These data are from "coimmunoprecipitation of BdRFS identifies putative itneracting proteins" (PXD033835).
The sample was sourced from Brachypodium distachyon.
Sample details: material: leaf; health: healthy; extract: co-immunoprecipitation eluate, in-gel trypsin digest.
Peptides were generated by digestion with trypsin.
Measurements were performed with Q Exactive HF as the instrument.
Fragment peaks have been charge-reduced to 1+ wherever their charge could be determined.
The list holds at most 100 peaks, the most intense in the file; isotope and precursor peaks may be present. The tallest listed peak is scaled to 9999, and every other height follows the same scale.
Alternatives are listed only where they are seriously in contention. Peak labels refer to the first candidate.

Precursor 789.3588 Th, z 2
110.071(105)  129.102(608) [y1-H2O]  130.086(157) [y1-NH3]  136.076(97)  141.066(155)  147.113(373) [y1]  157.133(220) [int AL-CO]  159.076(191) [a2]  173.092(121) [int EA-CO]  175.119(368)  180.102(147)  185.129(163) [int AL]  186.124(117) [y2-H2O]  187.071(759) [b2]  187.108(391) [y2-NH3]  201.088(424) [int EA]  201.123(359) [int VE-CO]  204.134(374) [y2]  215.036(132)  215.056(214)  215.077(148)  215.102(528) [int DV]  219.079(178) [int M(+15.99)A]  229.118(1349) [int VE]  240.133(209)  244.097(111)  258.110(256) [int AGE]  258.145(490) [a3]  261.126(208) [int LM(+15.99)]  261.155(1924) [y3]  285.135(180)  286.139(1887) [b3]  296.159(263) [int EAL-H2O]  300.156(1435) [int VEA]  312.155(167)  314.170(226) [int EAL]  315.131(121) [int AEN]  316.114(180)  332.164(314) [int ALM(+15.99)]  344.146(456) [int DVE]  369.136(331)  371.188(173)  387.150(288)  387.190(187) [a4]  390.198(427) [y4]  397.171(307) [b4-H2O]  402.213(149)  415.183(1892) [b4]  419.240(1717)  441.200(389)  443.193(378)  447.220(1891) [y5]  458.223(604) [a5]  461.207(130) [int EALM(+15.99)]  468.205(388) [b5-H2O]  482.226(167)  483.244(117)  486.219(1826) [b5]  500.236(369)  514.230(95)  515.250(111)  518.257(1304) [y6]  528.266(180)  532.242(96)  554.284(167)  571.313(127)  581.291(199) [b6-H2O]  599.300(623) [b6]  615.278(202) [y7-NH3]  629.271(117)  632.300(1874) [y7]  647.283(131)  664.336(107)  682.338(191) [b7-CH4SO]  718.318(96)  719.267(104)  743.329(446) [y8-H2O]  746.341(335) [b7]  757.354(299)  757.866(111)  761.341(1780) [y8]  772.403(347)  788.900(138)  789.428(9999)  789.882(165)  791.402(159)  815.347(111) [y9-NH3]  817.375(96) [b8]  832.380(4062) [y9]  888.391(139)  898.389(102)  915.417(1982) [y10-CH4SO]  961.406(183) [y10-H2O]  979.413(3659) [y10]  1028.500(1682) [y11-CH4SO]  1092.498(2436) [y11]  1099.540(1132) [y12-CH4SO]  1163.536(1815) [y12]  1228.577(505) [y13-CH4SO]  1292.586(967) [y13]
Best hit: ADVEALM(+15.99)AENAGEGGK (firm)
Elemental formula: C63H104N18O27S | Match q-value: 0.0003 | Species: Brachypodium distachyon | Measured neutral mass: 1576.703 Da